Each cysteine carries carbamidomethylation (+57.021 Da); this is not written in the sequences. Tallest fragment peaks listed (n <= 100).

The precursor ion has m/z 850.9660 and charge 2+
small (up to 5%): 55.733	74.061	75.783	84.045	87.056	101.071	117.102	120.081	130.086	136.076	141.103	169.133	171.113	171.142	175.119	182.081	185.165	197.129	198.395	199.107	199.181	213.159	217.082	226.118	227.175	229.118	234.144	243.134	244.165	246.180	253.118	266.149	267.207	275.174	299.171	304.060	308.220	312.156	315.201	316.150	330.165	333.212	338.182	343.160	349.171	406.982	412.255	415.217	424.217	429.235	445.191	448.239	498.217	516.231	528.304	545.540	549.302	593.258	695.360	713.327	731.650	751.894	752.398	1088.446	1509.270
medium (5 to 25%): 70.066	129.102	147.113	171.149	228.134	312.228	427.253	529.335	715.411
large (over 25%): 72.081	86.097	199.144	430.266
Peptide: VVLDTGSSNLWVPSVK (confidence 99%)
Calculated monoisotopic mass: 1699.9145 Da | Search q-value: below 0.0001 | From protein: Saccharopepsin (CNAG_00581, J9VH59) | Residues the ladder does not order: G6-L10
Peaks accounted for: 430.266 y4, 199.144 b2, 86.097 imm L/I, 72.081 imm V, 171.149 a2, 529.335 y5, 70.066 imm P, 147.113 y1, 312.228 b3, 228.134 internal-NL, 715.411 y6, 129.102 y1-H2O, 427.253 b4, 752.398 y14^2+i, 330.165 internal-LDT, 185.165 internal-VL-CO, 751.894 y14^2, 528.304 b5, 246.180 y2, 213.159 internal-VL, 197.129 internal-VP, 229.118 internal-LD, 333.212 y3, 429.235 internal-VLDT, 87.056 imm N, 217.082 internal-DT, 74.061 imm T, 169.133 internal-VP-CO, 312.156 internal-LDT-H2O, 695.360 y13^2, 130.086 y1-NH3, 412.255 y4-H2O, 315.201 y3-H2O

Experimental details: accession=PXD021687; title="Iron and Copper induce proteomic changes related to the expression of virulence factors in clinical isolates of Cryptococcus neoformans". Sample origin: Cryptococcus neoformans VNI. Conditions of this sample: strain: clinical isolate 2807 (VNI); material: cytoplasmic protein extract of yeast cells; medium: minimal medium. The enzyme used for digestion was trypsin. The spectra were recorded on Q Exactive HF.